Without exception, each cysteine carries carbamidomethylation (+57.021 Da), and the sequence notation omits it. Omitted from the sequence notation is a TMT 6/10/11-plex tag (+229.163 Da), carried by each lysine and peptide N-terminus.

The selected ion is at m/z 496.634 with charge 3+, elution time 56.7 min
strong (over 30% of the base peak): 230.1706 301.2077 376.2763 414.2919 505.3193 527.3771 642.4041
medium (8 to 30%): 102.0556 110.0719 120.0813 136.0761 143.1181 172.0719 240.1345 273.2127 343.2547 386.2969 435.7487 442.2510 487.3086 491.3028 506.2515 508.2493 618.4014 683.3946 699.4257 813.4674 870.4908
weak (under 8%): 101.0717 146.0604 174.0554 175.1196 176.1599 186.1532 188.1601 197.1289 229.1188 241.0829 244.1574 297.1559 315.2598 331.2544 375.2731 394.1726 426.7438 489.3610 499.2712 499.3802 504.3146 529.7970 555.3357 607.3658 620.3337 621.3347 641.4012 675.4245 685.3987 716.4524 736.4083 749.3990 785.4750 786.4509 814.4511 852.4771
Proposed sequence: AILDGNGLEK
Assignment confidence: 99%
Mods: only the fixed ones | Bond coverage: 9 of 9 | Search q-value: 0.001 | From protein: Prostaglandin reductase 2 (Ptgr2, Q8VDQ1) | Location: 107-116 | Organism: Mus musculus | Neutral mass: 1486.880 Da
Peaks accounted for: 376.2763 [y1], 505.3193 [y2], 618.4014 [y3], 675.4245 [y4], 301.2077 [b1], 414.2919 [b2], 527.3771 [b3], 642.4041 [b4], 699.4257 [b5], 813.4674 [b6], 870.4908 [b7], 487.3086 [y2-H2O], 244.1574 [y2-H2O++], 852.4771 [b7-H2O], 273.2127 [a1], 386.2969 [a2], 499.3802 [a3], 785.4750 [a6], 172.0719 [int. GN], 229.1188 [int. LD], 102.0556 [Imm-E], 230.1706 [cleaved tag]

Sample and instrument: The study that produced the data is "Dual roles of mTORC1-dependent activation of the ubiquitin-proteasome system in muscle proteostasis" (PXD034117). The sample originates from Mus musculus. Experimental condition: material: skeletal muscle. The peptides result from digestion with trypsin. Tandem mass spectra were obtained on Q Exactive HF.